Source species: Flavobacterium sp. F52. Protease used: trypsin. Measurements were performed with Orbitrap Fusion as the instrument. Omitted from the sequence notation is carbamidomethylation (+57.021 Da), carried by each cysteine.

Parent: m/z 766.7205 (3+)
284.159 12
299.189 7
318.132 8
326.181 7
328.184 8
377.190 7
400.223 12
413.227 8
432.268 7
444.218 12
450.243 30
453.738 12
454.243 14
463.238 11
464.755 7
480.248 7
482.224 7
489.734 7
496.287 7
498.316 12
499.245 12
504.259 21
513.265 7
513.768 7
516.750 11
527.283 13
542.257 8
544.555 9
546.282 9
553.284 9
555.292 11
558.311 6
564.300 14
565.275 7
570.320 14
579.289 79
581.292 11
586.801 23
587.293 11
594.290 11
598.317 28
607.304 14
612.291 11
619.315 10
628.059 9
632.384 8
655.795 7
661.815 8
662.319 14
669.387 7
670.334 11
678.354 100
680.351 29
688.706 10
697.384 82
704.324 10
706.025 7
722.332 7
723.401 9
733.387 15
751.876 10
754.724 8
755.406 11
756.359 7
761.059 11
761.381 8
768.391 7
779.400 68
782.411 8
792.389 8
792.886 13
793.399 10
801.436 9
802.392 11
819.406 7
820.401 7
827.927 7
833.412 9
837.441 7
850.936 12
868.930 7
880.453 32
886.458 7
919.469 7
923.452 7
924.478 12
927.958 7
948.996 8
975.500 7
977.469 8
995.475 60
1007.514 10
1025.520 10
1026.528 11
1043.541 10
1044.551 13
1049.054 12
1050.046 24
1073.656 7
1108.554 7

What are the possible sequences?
{"VLDAQAVGTSTFLDTTVEFQR": "99%"}

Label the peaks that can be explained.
[(328.184, "b3"), (450.243, "y3"), (489.734, "y8-NH3++"), (527.283, "b5"), (546.282, "y9-NH3++"), (570.320, "a6"), (579.289, "y4"), (581.292, "b6-NH3"), (598.317, "b6"), (619.315, "y10-H2O++"), (669.387, "a7"), (670.334, "y11-NH3++"), (678.354, "y5"), (680.351, "b7-NH3"), (697.384, "b7"), (761.059, "precursor-NH3+++"), (761.381, "y6-H2O"), (779.400, "y6"), (792.389, "y14-H2O++"), (792.886, "y14-NH3++"), (837.441, "b9-H2O"), (850.936, "y15++"), (880.453, "y7"), (886.458, "y16++"), (924.478, "b10-H2O"), (977.469, "y8-H2O"), (995.475, "y8"), (1025.520, "b11-H2O"), (1026.528, "b11-NH3"), (1043.541, "b11"), (1044.551, "b11 M+1"), (1108.554, "y9")]

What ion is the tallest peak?
You are looking at y5 at m/z 678.354, which corresponds to the last 5 residues (VEFQR), charge 1+.